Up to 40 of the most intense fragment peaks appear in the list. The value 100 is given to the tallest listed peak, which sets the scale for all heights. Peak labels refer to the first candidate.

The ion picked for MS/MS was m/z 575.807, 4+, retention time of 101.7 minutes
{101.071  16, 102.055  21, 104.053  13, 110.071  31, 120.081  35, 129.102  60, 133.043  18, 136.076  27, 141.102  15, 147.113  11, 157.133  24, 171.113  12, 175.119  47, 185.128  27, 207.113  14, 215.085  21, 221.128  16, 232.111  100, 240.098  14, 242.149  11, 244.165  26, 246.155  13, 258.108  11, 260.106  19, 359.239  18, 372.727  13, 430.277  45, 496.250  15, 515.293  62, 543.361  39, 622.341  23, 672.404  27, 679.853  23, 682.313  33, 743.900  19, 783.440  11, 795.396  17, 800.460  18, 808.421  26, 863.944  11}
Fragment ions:
- y1 +R, 175.119
- y3 +AI, 359.239
- y7++, 372.727
- y10++ +GLD, 515.293
- y12++ +VD, 622.341
- y13++ +D, 679.853
- y14++ +K, 743.900
- y15++ +E, 808.421
- b2 +C[+57.0215]V, 260.106
- y16-NH3++, 863.944
- a1, 133.043
- a2, 232.111
- int. GAI, 242.149
- Q immonium, 101.071
- E immonium, 102.055
Leading candidate: C[+57.0215]VIALQEKDVDGLDRTAGAIR
Probability: 90%
Molecular formula: C96H166N30O33S
Theoretical neutral mass: 2299.1954 Da
Explained intensity: 43%
Bonds covered: 9 of 20
Protein: Catenin alpha-1 (CTNNA1, P35221)
Neutral mass: 2299.199 Da
Order taken from the database: C1-V2, I3-Q6, V10-D11, G12-D14, R15-G18, A19-I20

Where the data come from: The material is from Homo sapiens. The study profiles proteomes of primary human endothelial cells and fibroblasts activated with interleukin 1-beta, fractionated into secreted, cytoplasmic and nuclear proteins, to define cell type-specific inflammatory signatures. This dataset holds the cytoplasmic fraction of untreated (control) normal human dermal fibroblasts, with biological and technical replicates. The sample: material: primary fibroblasts; treatment: untreated control; extract: cytoplasmic fraction; method: LC-MS/MS data-dependent, Q Exactive, label-free. Enzyme used for proteolysis: trypsin. The method of fragmentation was HCD.